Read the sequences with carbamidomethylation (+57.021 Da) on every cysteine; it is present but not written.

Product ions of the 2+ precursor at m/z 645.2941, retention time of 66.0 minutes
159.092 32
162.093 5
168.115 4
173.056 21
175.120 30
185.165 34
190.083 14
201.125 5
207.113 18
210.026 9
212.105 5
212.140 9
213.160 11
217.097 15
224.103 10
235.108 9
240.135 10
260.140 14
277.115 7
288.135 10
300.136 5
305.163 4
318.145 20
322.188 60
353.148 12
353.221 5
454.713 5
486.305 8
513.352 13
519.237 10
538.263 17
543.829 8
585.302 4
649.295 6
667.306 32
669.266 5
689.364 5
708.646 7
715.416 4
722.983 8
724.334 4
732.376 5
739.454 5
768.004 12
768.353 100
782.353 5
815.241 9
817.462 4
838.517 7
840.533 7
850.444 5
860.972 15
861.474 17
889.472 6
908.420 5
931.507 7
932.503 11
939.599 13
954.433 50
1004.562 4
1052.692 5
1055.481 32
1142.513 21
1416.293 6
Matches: {"FSTWTETDFR": 0.99}
Mods: none | Mass error: +1.0 ppm | Bonds covered: 8 of 9 | Protein match: Cytochrome b6-f complex iron-sulfur subunit, chloroplastic (petC, P49728) | Species: Chlamydomonas reinhardtii | Neutral mass: 1288.574 Da | Cleavage: one end was not made by the enzyme
Interpreted peaks:
175.120  y1
322.188  y2
538.263  y4
667.306  y5
768.353  y6
954.433  y7
1055.481  y8
1142.513  y9
235.108  b2
305.163  y2-NH3
649.295  y5-H2O
519.237  y8-H2O^2
217.097  b2-H2O
318.145  b3-H2O
207.113  a2
260.140  internal TW-CO
288.135  internal TW
159.092  immonium W

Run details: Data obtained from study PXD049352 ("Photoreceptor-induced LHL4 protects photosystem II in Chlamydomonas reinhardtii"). The biological material was derived from Chlamydomonas reinhardtii. The study examines how the LHC-like protein LHL4, induced by UV-B and blue light photoreceptor signalling in Chlamydomonas reinhardtii, protects photosystem II under light stress. Crosslinking mass spectrometry was applied to LHL4-containing blue native gel bands from thylakoids to map its interaction with monomeric photosystem II core complexes. Digested with trypsin. The experiment used Orbitrap Exploris 480 as its mass spectrometer.